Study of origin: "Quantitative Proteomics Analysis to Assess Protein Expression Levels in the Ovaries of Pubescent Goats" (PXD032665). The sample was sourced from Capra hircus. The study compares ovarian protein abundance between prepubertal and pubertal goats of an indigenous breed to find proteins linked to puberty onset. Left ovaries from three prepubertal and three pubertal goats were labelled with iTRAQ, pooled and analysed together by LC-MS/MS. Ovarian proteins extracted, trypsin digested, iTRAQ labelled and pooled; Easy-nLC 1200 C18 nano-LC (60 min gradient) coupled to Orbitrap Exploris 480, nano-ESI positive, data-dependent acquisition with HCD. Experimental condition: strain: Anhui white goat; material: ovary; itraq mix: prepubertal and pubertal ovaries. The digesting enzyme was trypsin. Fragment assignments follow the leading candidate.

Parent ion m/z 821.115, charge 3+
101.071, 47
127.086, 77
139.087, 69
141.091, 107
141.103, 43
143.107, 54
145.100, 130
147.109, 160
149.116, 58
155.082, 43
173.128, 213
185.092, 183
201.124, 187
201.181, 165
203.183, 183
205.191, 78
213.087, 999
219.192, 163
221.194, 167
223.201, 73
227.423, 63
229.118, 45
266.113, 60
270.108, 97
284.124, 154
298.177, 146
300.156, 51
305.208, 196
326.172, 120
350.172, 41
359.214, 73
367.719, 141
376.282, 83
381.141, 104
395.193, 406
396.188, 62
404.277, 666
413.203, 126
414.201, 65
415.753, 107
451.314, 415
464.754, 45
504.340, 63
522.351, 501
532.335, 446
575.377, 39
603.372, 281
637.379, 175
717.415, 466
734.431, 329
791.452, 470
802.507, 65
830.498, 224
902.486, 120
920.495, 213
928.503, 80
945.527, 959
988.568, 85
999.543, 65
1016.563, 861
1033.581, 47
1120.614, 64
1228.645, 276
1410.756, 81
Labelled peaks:
imm. Q	101.071
internal-GP-CO	127.086
internal-GP	155.082
internal-IS-CO	173.128
internal-PD-CO	185.092
internal-IS	201.124
internal-PD	213.087
internal-LD	229.118
internal-GPD	270.108
internal-DAP	284.124
internal-LDA	300.156
internal-PDI	326.172
y4++	367.719
a1+	376.282
b1+	404.277
internal-PDIS	413.203
y1+	451.314
a2+	504.340
y2+	522.351
b2+	532.335
a3+	575.377
b3+	603.372
y3+	637.379
b4+	717.415
y4+	734.431
y5+	791.452
a5+	802.507
b5+	830.498
y6-H2O+	902.486
y6+	920.495
b6-NH3+	928.503
b6+	945.527
a7+	988.568
b7-NH3+	999.543
b7+	1016.563
y7+	1033.581
y8+	1120.614
b9+	1228.645
b11-H2O+	1410.756
ID: (+304.21)-VQANLDAPDISIEGPDAK(+304.21)
How sure: 99%
Close rivals: none in contention
Mods: an iTRAQ 8-plex tag on the N-terminus and an iTRAQ 8-plex tag on K18 | Elemental formula: C93[13C]14H177N27[15N]2O36 | Intensity explained: 77% | Protein's organism: Capra hircus | Stretches of unproven order: P8-D9